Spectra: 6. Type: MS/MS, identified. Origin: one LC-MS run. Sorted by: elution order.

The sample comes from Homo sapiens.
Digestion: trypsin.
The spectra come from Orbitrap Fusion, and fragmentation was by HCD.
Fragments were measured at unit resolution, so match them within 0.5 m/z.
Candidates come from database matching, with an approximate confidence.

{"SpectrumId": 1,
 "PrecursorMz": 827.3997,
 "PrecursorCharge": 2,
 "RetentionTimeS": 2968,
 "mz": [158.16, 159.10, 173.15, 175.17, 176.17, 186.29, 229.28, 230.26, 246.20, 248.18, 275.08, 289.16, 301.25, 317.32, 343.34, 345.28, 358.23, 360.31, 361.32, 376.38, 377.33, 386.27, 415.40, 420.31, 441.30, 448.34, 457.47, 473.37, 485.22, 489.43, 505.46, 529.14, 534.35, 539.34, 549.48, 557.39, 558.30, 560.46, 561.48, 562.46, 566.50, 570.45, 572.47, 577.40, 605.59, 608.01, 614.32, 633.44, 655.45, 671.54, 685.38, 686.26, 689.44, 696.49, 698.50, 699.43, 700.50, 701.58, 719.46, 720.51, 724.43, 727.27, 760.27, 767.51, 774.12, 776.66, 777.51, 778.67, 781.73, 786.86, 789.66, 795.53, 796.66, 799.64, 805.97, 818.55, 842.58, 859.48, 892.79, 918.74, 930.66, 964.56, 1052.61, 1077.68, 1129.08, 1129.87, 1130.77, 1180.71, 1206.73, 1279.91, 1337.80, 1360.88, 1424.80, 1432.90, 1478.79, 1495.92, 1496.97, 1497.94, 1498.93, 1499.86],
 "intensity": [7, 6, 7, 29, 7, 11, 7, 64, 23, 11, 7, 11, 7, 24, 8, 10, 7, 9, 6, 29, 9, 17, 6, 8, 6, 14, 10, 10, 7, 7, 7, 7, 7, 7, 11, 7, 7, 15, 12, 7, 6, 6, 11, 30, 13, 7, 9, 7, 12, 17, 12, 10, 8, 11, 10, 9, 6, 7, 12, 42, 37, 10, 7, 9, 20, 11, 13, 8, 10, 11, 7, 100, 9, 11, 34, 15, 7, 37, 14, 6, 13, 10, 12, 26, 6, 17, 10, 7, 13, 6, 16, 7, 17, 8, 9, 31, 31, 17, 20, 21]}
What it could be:
#1 (+229.16)-SMEFAPC(+57.02)QVEAR (0.99)
Peak annotations:
m/z 158.16: y1-17
m/z 175.17: y1
m/z 229.28: y2-17
m/z 246.20: y2
m/z 317.32: b1
m/z 358.23: y3-17
m/z 420.31: a2
m/z 448.34: b2
m/z 539.34: y9^2
m/z 549.48: a3
m/z 577.40: b3
m/z 696.49: a4
m/z 724.43: b4
m/z 767.51: a5
m/z 777.51: b5-18
m/z 778.67: b5-18 isotope
m/z 795.53: b5
m/z 796.66: b5 isotope
m/z 818.55: prec-18^2
m/z 842.58: y7-17
m/z 859.48: y7
m/z 930.66: y8
m/z 1052.61: b7
m/z 1077.68: y9
m/z 1180.71: b8
m/z 1206.73: y10
m/z 1337.80: y11

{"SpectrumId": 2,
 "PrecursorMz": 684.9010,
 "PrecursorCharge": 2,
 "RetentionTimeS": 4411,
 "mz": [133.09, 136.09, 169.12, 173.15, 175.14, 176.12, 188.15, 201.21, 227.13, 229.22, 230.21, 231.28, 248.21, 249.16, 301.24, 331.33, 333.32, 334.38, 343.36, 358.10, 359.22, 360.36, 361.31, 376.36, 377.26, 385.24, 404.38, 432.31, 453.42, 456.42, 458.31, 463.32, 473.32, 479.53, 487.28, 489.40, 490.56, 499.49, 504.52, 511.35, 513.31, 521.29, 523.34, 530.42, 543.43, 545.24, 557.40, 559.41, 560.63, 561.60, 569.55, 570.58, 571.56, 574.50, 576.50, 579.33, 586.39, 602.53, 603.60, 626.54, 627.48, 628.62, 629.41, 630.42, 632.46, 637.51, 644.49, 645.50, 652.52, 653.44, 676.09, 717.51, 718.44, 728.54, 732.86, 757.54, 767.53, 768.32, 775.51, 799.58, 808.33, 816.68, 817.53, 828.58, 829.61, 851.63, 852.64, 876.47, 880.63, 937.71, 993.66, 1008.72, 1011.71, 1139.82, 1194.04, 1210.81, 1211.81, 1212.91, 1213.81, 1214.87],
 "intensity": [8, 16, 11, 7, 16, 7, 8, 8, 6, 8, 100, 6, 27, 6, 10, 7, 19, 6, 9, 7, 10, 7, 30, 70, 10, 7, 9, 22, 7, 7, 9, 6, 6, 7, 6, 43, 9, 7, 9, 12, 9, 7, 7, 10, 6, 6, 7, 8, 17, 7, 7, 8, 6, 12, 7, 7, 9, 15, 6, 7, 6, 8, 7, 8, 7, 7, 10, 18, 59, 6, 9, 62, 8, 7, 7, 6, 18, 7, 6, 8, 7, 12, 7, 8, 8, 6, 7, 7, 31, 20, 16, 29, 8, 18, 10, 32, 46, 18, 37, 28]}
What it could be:
#1 (+229.16)-MAGLDYLK(+229.16) (0.99)
Peak annotations:
m/z 136.09: imm(Y)
m/z 333.32: a1
m/z 361.31: b1
m/z 376.36: y1
m/z 377.26: y1 isotope
m/z 404.38: a2
m/z 432.31: b2
m/z 489.40: b3 or y2
m/z 574.50: a4
m/z 602.53: b4
m/z 603.60: b4 isotope
m/z 652.52: y3
m/z 653.44: y3 isotope
m/z 676.09: prec-18^2
m/z 717.51: b5
m/z 718.44: b5 isotope
m/z 767.53: y4
m/z 880.63: y5
m/z 937.71: y6
m/z 993.66: b7
m/z 1008.72: y7

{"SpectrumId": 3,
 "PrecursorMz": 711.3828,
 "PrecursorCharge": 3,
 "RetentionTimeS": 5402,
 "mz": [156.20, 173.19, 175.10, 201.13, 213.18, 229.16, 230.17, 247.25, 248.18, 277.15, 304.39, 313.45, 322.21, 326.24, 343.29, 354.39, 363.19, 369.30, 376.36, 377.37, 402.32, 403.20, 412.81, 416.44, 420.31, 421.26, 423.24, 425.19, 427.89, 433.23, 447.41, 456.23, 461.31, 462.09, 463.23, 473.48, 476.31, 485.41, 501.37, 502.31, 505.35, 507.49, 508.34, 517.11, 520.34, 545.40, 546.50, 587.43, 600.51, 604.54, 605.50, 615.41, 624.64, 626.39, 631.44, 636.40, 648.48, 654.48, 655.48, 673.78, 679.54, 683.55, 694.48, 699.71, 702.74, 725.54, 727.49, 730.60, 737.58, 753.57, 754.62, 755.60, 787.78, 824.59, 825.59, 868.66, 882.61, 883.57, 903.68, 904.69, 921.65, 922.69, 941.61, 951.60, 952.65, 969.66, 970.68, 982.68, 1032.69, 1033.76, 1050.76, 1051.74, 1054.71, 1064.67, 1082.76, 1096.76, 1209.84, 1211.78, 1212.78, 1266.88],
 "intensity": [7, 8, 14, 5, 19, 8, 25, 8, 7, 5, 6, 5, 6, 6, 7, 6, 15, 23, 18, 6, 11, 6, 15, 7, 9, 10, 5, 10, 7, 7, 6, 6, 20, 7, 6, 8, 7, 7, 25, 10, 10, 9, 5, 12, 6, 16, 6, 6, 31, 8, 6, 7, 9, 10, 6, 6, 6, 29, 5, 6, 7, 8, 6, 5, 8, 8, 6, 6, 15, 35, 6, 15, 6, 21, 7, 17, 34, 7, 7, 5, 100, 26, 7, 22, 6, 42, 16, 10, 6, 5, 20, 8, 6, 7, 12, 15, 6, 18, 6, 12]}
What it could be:
#1 (+229.16)-W(+3.99)SFVESLEPSHVVQVR (0.90)
Peak annotations:
m/z 175.10: y1
m/z 402.32: y3
m/z 420.31: b1
m/z 461.31: y8^2
m/z 501.37: y4
m/z 502.31: y4 isotope
m/z 507.49: b2
m/z 517.11: y9-18^2
m/z 600.51: y5
m/z 654.48: b3
m/z 655.48: b3 isotope
m/z 725.54: a4
m/z 737.58: y6
m/z 753.57: b4
m/z 754.62: b4 isotope
m/z 824.59: y7
m/z 825.59: y7 isotope
m/z 882.61: b5
m/z 883.57: b5 isotope
m/z 903.68: y8-18
m/z 921.65: y8
m/z 922.69: y8 isotope
m/z 941.61: a6
m/z 951.60: b6-18
m/z 952.65: b6-18 isotope
m/z 969.66: b6
m/z 970.68: b6 isotope
m/z 1032.69: y9-18
m/z 1050.76: y9
m/z 1051.74: y9 isotope
m/z 1054.71: a7
m/z 1064.67: b7-18
m/z 1082.76: b7
m/z 1211.78: b8
m/z 1212.78: b8 isotope

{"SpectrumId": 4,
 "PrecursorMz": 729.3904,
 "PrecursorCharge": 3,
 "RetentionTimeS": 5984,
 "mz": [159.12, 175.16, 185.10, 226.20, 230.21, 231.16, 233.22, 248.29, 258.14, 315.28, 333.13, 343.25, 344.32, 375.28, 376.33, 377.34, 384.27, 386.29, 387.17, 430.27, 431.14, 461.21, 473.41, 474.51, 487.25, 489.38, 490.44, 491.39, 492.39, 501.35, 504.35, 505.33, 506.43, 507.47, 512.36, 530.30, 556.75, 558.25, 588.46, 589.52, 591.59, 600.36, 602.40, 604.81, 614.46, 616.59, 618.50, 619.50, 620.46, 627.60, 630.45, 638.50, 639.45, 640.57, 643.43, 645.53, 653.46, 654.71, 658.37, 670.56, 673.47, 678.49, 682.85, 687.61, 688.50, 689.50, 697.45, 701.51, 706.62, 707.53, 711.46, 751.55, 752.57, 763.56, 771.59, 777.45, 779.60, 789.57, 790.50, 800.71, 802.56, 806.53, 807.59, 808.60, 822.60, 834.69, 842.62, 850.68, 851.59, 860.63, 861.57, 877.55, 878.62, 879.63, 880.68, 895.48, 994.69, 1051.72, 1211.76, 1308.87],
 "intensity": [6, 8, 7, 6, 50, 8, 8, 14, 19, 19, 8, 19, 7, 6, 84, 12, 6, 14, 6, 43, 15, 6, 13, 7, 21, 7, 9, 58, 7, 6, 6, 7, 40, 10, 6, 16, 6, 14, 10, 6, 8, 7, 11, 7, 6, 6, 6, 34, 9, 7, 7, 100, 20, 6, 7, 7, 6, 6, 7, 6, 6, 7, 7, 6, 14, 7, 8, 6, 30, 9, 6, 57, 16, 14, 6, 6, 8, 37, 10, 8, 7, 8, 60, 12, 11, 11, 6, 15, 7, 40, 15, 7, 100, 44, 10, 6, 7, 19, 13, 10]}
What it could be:
#1 (+229.16)-LYISTAPC(+57.02)GDGALFDK(+229.16) (0.99)
Peak annotations:
m/z 315.28: a1
m/z 343.25: b1
m/z 376.33: y1
m/z 377.34: y1 isotope
m/z 473.41: y2-18
m/z 491.39: y2
m/z 492.39: y2 isotope
m/z 506.43: b2
m/z 507.47: b2 isotope
m/z 591.59: a3
m/z 619.50: b3
m/z 638.50: y3
m/z 639.45: y3 isotope
m/z 678.49: a4
m/z 688.50: b4-18
m/z 689.50: b4-18 isotope
m/z 706.62: b4
m/z 707.53: b4 isotope
m/z 751.55: y4
m/z 752.57: y4 isotope
m/z 779.60: a5
m/z 789.57: b5-18
m/z 790.50: b5-18 isotope
m/z 807.59: b5
m/z 808.60: b5 isotope
m/z 822.60: y5
m/z 860.63: b6-18
m/z 878.62: b6
m/z 879.63: y6
m/z 880.68: y6 isotope
m/z 994.69: y7
m/z 1051.72: y8
m/z 1211.76: y9
m/z 1308.87: y10

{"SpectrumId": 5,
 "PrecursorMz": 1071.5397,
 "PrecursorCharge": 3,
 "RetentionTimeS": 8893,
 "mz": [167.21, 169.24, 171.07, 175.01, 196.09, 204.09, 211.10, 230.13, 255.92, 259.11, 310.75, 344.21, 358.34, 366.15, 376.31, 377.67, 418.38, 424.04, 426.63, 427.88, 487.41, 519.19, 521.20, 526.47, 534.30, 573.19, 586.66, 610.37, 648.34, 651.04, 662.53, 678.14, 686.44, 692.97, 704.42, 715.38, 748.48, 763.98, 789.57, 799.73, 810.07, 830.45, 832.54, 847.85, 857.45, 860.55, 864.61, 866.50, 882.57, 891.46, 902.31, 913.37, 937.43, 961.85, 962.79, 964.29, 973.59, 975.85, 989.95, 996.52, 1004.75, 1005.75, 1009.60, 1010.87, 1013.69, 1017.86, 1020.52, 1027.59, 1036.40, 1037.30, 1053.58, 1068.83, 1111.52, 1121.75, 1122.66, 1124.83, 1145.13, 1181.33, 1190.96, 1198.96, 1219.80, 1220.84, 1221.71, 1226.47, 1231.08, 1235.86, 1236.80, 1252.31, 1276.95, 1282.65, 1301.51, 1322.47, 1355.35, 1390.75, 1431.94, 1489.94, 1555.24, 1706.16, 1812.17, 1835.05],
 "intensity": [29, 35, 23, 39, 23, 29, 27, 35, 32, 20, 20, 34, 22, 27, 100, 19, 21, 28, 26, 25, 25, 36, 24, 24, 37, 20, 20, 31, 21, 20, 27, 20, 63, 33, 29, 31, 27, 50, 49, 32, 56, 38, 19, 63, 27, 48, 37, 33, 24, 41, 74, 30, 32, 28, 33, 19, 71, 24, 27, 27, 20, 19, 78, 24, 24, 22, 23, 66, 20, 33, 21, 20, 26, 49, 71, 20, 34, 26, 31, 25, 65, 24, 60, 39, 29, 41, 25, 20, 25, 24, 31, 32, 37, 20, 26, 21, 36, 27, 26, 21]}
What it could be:
#1 (+229.16)-NLNDSSLFVSAEEFGHLLDENMGSK(+229.16) as its M+1 isotope (0.99)
Peak annotations:
m/z 344.21: b1
m/z 358.34: y1-18
m/z 376.31: y1
m/z 526.47: y12^3
m/z 686.44: b4
m/z 748.48: y5-17
m/z 832.54: a6
m/z 860.55: b6
m/z 973.59: b7
m/z 1009.60: y7
m/z 1122.66: y8
m/z 1219.80: b9
m/z 1220.84: b9 isotope
m/z 1235.86: y9
m/z 1236.80: y9 isotope
m/z 1835.05: y14

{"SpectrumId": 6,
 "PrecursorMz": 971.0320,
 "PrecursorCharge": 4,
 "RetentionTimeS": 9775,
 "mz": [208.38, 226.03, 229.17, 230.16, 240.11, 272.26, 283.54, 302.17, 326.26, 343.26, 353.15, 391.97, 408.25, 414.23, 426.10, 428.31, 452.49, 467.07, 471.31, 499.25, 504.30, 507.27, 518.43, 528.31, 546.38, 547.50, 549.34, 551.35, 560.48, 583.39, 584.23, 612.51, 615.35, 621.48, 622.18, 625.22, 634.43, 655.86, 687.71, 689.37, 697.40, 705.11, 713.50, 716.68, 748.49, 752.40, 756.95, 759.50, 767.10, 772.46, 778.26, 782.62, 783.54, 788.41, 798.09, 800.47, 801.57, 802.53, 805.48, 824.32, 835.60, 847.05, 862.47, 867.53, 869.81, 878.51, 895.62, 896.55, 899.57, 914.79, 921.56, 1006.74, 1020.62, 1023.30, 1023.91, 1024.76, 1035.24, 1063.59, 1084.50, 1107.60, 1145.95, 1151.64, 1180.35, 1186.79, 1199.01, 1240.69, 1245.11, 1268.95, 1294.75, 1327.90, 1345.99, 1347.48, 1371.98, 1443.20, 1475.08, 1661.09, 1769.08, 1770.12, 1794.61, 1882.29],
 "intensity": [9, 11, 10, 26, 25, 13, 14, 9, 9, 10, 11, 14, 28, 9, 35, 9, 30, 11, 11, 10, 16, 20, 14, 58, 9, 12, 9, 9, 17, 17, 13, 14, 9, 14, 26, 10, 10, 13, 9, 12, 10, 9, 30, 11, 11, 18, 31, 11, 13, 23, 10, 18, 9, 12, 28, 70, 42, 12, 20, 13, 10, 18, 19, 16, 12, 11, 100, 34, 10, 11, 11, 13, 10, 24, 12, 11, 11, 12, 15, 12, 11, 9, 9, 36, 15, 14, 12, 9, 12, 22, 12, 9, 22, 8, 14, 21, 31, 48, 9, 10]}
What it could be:
#1 (+229.16)-LPC(+57.02)LSPPSYTFPAPAAVIPTEAAIYQPSVILNPR as its M+1 isotope (0.90)
Peak annotations:
m/z 272.26: y2
m/z 343.26: b1
m/z 499.25: y4
m/z 612.51: y5
m/z 713.50: b4
m/z 800.47: b5
m/z 801.57: b5 isotope
m/z 878.51: y8-17
m/z 895.62: y8
m/z 896.55: y8 isotope
m/z 1006.74: y9-17
m/z 1063.59: b8-18
m/z 1186.79: y10
m/z 1661.09: b13
m/z 1769.08: y16